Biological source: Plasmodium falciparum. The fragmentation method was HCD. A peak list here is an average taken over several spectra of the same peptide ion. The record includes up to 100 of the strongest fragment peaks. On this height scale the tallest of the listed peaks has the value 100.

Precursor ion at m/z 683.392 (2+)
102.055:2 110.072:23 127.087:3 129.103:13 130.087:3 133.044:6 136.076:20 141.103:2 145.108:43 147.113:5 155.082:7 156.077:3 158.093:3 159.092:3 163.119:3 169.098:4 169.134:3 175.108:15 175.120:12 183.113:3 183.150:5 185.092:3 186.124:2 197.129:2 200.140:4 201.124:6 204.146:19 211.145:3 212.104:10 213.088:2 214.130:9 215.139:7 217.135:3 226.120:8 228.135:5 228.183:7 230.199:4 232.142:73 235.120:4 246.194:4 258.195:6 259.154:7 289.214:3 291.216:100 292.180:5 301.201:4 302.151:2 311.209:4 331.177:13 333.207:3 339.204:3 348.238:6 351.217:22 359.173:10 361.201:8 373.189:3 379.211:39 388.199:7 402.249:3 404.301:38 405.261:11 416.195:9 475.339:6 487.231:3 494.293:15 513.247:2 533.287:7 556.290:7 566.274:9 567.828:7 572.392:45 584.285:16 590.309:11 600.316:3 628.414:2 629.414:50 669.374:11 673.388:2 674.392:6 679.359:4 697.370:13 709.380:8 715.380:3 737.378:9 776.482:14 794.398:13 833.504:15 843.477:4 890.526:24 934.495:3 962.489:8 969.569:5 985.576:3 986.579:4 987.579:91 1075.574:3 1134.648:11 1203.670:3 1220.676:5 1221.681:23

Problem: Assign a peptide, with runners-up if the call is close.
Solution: [+144.1021]-SFPGGFGPAIK[+144.1021]
Assignment confidence: almost certain
Alternatives: none found

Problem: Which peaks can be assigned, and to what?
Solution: int. PG-CO 127.087; int. PA-CO 141.103; intact tag 145.108; int. PG 155.082; int. PA 169.098; a1 204.146; int. PGG 212.104; int. GPA 226.120; b1 232.142; y1 291.216; int. FPG 302.151; int. GPAI 339.204; a2 351.217; int. FPGG 359.173; b2-H2O 361.201; int. FGPA 373.189; b2 379.211; y2 404.301; int. PGGFG 416.195; y3 475.339; y9(2+) 494.293; int. PGGFGP 513.247; b4 533.287; y10(2+) 567.828; y4 572.392; b5 590.309; y5 629.414; precursor-H2O(2+) 674.392; a6 709.380; b6 737.378; y6 776.482; b7 794.398; y7 833.504; y8 890.526; a9 934.495; b9 962.489; y9 987.579; b10 1075.574; y10 1134.648

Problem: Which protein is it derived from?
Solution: Cytoadherence-linked asexual protein 3.1 (CLAG3.1, O77310), residues 1166 to 1176.

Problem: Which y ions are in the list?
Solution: y1, y2, y3, y4, y5, y6, y7, y8, y9 and y10.

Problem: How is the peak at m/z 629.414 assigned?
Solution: Peak at m/z 629.414, assigned y5: the last 5 residues (GPAIK), charge 1+.

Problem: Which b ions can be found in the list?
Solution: b1, b2, b4, b5, b6, b7, b9 and b10.